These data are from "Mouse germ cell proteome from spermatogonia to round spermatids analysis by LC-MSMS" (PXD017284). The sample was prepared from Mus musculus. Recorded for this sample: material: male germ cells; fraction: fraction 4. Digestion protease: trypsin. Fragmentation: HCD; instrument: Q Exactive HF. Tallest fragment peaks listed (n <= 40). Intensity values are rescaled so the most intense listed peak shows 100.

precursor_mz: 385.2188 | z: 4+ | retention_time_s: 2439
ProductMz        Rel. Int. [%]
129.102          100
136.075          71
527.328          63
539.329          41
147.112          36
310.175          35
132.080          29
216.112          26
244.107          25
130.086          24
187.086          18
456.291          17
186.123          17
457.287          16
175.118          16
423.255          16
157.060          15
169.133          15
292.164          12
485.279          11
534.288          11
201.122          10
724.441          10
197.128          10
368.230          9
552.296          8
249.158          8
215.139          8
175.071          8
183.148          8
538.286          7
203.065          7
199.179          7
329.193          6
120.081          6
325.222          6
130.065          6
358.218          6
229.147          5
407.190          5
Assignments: 147.11: y1+ | 310.18: y2+ | 423.26: y3+ | 552.30: y4+ | 292.16: b2+ | 407.19: b3+ | 129.10: y1-H2O+ | 130.09: y1-NH3+ | 534.29: y4-H2O+ | 325.22: KPV internal | 368.23: AAKP internal | 136.08: Imm-Y
Interpretation: YKDAAKPVIELYK [0.99]
Molecular formula: C73H116N16O20 | Precursor error: -5.9 ppm | Cleavages seen: 6 of 12 | Stretches of unproven order: Y1-K2, A4-I9